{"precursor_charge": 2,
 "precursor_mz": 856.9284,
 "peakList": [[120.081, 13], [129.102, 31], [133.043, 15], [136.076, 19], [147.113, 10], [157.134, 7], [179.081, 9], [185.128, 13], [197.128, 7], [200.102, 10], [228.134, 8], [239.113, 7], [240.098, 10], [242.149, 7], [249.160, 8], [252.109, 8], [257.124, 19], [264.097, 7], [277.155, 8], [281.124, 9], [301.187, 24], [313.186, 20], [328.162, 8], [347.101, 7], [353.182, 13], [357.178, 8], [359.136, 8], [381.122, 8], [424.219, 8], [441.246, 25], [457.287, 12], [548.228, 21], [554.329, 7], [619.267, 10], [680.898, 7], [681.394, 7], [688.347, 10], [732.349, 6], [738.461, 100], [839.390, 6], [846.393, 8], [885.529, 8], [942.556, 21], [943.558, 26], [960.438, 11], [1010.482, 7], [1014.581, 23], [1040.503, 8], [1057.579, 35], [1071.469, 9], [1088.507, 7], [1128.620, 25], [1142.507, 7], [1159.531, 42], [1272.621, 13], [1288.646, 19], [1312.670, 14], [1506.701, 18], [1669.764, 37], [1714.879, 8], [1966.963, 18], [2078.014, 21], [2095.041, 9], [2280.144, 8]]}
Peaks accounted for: 548.228 [y4] | 619.267 [y5 +A] | 732.349 [y6 +L] | 846.393 [y7 +N] | 960.438 [y8 +N] | 1159.531 [y10 +AQ] | 1272.621 [y11 +I] | 185.128 [b2 +LA] | 313.186 [b3 +Q] | 441.246 [b4 +Q] | 554.329 [b5 +I] | 1071.469 [y9-NH3] | 1142.507 [y10-NH3] | 424.219 [b4-NH3] | 157.134 [a2] | 328.162 [internal-AQQ] | 120.081 [imm(F)]
Sequences that fit:
- LAQQIAQNNLAHNFM [0.99]
Modifications: none
Elemental formula: C74H117N23O22S
Share of listed intensity explained: 24%
From protein: Mitochondrial-processing peptidase subunit beta (NEMVEDRAFT_v1g168160, A7S9Y6)
Location: 333-347
Protein's organism: Nematostella vectensis
Neutral mass: 1711.842 Da
Peptide ends: one end was not made by the enzyme

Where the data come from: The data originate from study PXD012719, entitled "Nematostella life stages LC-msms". The sample derives from Nematostella vectensis. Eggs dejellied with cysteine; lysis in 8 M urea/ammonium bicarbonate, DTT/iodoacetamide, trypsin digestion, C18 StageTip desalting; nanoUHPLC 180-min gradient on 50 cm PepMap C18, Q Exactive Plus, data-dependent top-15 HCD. The digestion used trypsin. The software merged each recognised isotope cluster into one peak at charge 1.